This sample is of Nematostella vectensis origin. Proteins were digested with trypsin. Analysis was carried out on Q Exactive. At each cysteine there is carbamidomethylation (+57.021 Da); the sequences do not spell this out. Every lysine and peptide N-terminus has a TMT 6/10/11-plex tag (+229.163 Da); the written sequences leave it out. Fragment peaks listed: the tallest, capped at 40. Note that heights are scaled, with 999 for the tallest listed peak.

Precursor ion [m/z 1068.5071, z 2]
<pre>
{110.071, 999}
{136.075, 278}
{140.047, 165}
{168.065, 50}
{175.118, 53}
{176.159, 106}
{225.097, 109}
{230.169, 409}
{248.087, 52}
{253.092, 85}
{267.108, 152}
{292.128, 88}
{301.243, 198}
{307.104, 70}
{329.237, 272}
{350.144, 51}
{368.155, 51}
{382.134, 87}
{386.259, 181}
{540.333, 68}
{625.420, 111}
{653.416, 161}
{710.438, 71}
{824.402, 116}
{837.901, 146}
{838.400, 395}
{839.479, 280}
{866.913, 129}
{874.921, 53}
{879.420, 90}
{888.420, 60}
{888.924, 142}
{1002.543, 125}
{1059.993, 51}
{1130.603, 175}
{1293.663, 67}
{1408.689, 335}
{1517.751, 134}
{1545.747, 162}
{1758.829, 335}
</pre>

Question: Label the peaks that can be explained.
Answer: imm H at 110.071 | imm Y at 136.075 | int DH-CO at 225.097 | tag ion at 230.169 | y3 at 248.087 | int DH at 253.092 | int HE at 267.108 | int YQ at 292.128 | a1 at 301.243 | b1 at 329.237 | int HET-H2O at 350.144 | int HET at 368.155 | int DHE at 382.134 | b2 at 386.259 | b4 at 540.333 | a5 at 625.420 | b5 at 653.416 | b6 at 710.438 | b13²⁺ at 837.901 | b7 at 839.479 | b14-H2O²⁺ at 879.420 | b14²⁺ at 888.420 | b8 at 1002.543 | parent-NH3²⁺ at 1059.993 | b9 at 1130.603 | b10 at 1293.663 | b11 at 1408.689 | a12 at 1517.751 | b12 at 1545.747

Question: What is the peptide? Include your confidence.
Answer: VGPGLGEYQYDHETIGGD
Certainty: confident, 99%

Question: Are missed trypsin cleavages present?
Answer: Zero.